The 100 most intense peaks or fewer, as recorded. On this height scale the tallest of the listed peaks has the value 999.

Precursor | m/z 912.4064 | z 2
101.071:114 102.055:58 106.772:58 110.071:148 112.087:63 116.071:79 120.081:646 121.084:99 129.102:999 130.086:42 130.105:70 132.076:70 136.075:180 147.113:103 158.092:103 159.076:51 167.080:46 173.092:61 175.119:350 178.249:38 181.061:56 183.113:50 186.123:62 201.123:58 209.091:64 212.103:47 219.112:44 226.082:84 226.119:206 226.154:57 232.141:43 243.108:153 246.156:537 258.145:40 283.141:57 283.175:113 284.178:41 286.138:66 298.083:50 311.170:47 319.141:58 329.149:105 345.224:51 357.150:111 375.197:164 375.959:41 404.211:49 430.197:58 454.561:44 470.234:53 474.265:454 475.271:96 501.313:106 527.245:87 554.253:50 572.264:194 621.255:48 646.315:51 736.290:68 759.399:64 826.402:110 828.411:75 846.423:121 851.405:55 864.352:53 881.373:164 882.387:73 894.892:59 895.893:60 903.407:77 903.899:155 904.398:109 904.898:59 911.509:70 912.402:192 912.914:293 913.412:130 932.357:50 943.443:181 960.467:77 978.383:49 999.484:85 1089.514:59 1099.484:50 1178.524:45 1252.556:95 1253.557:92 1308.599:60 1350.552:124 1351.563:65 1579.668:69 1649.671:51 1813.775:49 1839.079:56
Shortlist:
  NQNINLENSLGDVEAR with a calcium ion in place of two protons (+37.947 Da) (unlocalised) (90%)
From protein: Keratin, type I cytoskeletal 18 (Krt18, P05784)
Observed mass: 1822.798 Da
Peak annotations: 101.071 = imm(Q), 102.055 = imm(E), 112.087 = imm(R-NH3), 158.092 = y1-NH3, 175.119 = y1, 226.082 = b2-NH3, 243.108 = b2, 246.156 = y2, 258.145 = int(SLG), 286.138 = int(LGD), 357.150 = b3, 375.197 = y3, 470.234 = b4, 474.265 = y4, 475.271 = y4 iso1, 572.264 = y5-NH3, 646.315 = y6, 759.399 = y7, 828.411 = y8-H2O, 846.423 = y8, 864.352 = b7, 903.407 = precursor-H2O 2+, 903.899 = precursor-NH3 2+, 904.398 = precursor-NH3 2+ iso1, 904.898 = precursor-NH3 2+ iso2, 943.443 = y9-NH3, 960.467 = y9, 978.383 = b8, 1178.524 = b10, 1350.552 = b12, 1351.563 = b12 iso1

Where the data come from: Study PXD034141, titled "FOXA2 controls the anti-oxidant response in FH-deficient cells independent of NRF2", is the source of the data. The sample under study is from Mus musculus. Experimental condition: strain: Fh1-/- clone 1 cell line; material: cells; genotype: Fh1 knockout; time: 48 hours culture; extract: RIME immunoprecipitation, on-bead tryptic digest. Protease: trypsin. Acquisition: HCD on Q Exactive HF.